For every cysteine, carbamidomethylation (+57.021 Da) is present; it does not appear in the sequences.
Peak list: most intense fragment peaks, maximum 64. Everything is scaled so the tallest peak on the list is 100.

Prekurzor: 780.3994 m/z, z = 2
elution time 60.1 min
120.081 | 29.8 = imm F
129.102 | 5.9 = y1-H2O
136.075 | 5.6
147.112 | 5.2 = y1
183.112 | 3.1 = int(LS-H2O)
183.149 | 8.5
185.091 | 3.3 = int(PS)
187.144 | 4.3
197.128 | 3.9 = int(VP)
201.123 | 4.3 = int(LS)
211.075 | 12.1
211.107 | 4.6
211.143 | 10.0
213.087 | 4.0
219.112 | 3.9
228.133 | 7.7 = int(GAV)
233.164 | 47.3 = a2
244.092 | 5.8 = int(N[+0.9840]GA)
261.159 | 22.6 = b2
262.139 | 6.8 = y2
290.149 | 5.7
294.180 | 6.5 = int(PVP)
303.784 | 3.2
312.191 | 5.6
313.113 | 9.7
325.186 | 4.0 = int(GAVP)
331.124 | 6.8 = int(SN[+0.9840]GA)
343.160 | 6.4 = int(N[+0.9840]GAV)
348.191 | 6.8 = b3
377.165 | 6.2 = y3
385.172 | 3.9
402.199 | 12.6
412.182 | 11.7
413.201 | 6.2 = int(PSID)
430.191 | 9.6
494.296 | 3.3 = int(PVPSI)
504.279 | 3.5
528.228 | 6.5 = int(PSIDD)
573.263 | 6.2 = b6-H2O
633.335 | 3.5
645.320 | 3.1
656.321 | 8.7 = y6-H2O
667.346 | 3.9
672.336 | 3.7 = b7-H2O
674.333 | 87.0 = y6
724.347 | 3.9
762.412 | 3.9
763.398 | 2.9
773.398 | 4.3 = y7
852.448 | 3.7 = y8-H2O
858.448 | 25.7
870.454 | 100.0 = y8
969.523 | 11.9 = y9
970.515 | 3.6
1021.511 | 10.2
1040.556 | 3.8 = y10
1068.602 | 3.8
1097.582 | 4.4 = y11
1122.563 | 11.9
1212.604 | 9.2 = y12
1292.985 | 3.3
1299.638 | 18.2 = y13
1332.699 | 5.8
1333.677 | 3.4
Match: FLSN[+0.9840]GAVPVPSIDDK (0.99)
PTMs: deamidation on N4
Formula: C70H110N16O24
Precursor error: -2.3 ppm
Backbone bonds with an ion: 11 of 14
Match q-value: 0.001
Neutral mass: 1558.784 Da
Stretches of unproven order: F1-L2, P10-I12

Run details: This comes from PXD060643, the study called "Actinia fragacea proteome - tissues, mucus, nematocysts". Taxon: Actinia fragacea. Experimental condition: material: nematocysts; extract: SDT buffer protein extract, trypsin digest. For digestion, trypsin was used. Mass spectrometer: Q Exactive HF.